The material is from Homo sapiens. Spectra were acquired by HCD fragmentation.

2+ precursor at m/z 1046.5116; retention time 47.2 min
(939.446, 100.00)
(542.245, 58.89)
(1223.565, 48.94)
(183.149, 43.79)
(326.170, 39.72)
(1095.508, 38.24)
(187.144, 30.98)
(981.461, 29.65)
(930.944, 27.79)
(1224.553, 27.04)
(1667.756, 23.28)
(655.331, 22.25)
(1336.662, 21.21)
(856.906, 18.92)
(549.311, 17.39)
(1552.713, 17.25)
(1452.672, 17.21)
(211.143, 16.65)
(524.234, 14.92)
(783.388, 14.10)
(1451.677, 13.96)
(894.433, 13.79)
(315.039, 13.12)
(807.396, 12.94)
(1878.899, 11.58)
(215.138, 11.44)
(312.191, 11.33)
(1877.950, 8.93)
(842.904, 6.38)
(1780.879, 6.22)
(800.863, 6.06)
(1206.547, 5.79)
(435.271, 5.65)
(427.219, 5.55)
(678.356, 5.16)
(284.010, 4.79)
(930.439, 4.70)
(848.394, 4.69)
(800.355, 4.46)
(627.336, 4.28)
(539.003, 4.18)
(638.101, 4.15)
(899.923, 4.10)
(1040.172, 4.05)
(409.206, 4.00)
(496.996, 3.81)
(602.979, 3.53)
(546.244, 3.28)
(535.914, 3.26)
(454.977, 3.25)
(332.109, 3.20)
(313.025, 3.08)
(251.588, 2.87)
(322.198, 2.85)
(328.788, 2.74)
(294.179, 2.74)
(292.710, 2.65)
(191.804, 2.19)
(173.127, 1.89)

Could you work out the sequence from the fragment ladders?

Precursor m/z 1046.5116, charge 2+, neutral mass 2091.009 Da.

Series: y; read from: C-terminus; start: water plus a proton (19.018):
y 435.271: +416.253 = a gap, left open
y 549.311: +114.040 = N
y 678.356: +129.045 = E
y 807.396: +129.040 = E
y 894.433: +87.037 = S
y 981.461: +87.028 = S
y 1095.508: +114.047 = N
y 1223.565: +128.057 = Q
y 1336.662: +113.097 = L/I
y 1451.677: +115.015 = D
y 1552.713: +101.036 = T
y 1667.756: +115.043 = D
MH+ - last y ion: 424.26 = a gap, left open

Here is the b series, read from the N-terminus and starting from a proton (1.007):
b2 215.138: +214.131 = possibly L/I + T
b3 312.191: +97.053 = P

Across the two ladders, b 312.191 to the complement of y 1667.756: 113.08 = L/I

Result: {214.131}PLDTDLQNSSEEN{416.253}, incomplete where a mass is shown. L is written for L/I.

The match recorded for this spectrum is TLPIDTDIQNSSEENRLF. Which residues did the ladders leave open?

TL accounts for the 214.131 gap (calc. 214.132).
RLF accounts for the 416.253 gap (calc. 416.254).
Total: 2091.012 Da calculated, 2091.009 Da from the precursor.

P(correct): 99%
Explained peaks: y3+ at 435.271 | y4+ at 549.311 | y5+ at 678.356 | y6+ at 807.396 | y7+ at 894.433 | y8+ at 981.461 | y9+ at 1095.508 | y10+ at 1223.565 | y11+ at 1336.662 | y12+ at 1451.677 | y13+ at 1552.713 | y14+ at 1667.756 | y16++ at 939.446 | b2+ at 215.138 | b3+ at 312.191 | y10-NH3+ at 1206.547 | y16-H2O++ at 930.439 | y16-NH3++ at 930.944 | b3-H2O+ at 294.179 | a2+ at 187.144 | int LP-CO at 183.149 | int LP at 211.143 | int PID at 326.170 | int DTD at 332.109 | int PIDT at 427.219 | int PIDTD at 542.245 | int PIDTDI at 655.331 | y12+ iso1 at 1452.672